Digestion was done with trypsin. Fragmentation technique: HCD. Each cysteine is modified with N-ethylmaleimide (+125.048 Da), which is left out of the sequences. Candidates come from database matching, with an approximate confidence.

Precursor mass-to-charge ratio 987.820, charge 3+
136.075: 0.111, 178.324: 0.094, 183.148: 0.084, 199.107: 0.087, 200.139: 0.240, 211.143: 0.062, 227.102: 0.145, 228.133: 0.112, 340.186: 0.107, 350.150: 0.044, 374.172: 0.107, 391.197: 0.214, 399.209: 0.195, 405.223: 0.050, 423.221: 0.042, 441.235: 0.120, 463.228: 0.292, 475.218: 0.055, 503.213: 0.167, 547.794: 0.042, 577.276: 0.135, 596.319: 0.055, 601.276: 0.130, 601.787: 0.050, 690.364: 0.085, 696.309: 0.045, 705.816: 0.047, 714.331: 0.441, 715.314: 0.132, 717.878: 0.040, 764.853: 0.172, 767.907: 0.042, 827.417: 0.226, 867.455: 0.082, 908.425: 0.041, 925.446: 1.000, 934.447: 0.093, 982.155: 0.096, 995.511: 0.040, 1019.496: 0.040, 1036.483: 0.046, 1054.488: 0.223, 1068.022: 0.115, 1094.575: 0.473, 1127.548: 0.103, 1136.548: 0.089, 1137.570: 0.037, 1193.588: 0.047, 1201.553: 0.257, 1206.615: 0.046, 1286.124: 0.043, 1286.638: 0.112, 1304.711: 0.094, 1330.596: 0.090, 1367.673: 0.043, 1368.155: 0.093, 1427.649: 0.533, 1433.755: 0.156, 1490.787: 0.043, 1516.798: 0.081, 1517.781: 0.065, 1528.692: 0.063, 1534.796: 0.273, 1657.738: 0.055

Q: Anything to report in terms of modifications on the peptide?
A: No.

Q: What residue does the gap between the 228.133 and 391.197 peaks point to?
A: The difference is 163.064, which corresponds to tyrosine (Y), residue mass 163.063.

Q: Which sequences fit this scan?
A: NLYWIHPAVPIETPEFEPLNSDHSR
Certainty: 99%

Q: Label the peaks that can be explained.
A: 399.209 y3+, 601.276 y5+, 715.314 y6+, 925.446 y8+, 463.228 y8++, 1054.488 y9+, 1201.553 y10+, 1330.596 y11+, 1427.649 y12+, 714.331 y12++, 1528.692 y13+, 764.853 y13++, 1657.738 y14+, 934.447 y16++, 1019.496 y18++, 1068.022 y19++, 1136.548 y20++, 1286.124 y22++, 1367.673 y23++, 228.133 b2+, 391.197 b3+, 577.276 b4+, 690.364 b5+, 827.417 b6+, 995.511 b8+, 1094.575 b9+, 547.794 b9++, 596.319 b10++, 1304.711 b11+, 1433.755 b12+, 1534.796 b13+, 767.907 b13++, 908.425 y8-NH3+, 1036.483 y9-H2O+, 705.816 y12-NH3++, 1127.548 y20-H2O++, 374.172 b3-NH3+, 1516.798 b13-H2O+, 1517.781 b13-NH3+, 200.139 a2+, 982.155 precursor-NH3+++, 183.148 internal PI-CO, 199.107 internal TP, 211.143 internal PI, 227.102 internal PE, 340.186 internal PIE, 350.150 internal YW, 405.223 internal HPAV, 441.235 internal PIET, 475.218 internal TPEF, 503.213 internal PEFE, 136.075 imm Y

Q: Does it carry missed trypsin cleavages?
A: It has none.